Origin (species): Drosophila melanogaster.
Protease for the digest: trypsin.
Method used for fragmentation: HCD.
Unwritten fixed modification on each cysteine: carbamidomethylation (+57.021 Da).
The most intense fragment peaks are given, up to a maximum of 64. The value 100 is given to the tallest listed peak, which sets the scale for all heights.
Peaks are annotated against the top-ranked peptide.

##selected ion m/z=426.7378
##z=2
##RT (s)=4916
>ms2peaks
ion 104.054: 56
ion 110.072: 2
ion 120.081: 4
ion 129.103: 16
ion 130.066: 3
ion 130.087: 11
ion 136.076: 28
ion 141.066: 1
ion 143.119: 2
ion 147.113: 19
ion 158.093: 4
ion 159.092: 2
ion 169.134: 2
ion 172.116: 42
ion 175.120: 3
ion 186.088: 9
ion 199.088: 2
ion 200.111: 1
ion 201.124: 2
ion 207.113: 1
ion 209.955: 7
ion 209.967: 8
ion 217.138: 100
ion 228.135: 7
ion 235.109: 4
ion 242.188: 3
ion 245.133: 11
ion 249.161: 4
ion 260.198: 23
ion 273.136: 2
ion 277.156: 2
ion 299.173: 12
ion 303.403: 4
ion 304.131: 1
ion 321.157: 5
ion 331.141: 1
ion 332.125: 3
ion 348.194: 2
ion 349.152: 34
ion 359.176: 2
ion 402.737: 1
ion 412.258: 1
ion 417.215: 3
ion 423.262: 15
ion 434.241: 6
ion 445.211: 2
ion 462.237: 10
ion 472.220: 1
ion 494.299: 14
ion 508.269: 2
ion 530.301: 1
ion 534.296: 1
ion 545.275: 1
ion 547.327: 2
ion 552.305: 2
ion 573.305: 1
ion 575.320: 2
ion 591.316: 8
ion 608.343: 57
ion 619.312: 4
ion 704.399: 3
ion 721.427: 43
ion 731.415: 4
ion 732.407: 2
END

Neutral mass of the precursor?
(m/z − 1.00728) × 2 = 851.461 Da.

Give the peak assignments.
147.11 y1
260.20 y2
423.26 y3
494.30 y4
608.34 y5
721.43 y6
245.13 b2
359.18 b3
129.10 y1-H2O
130.09 y1-NH3
242.19 y2-H2O
591.32 y5-NH3
704.40 y6-NH3
217.14 a2
158.09 NA-CO internal
186.09 NA internal
207.11 AY-CO internal
228.14 LN internal
235.11 AY internal
249.16 YL-CO internal
277.16 YL internal
299.17 LNA internal
348.19 AYL internal
349.15 NAY internal
462.24 LNAY internal
104.05 immonium M
136.08 immonium Y

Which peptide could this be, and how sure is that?
MLNAYLK
Est. probability: 99%
Not ruled out: nothing close

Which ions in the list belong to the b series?
b2 and b3.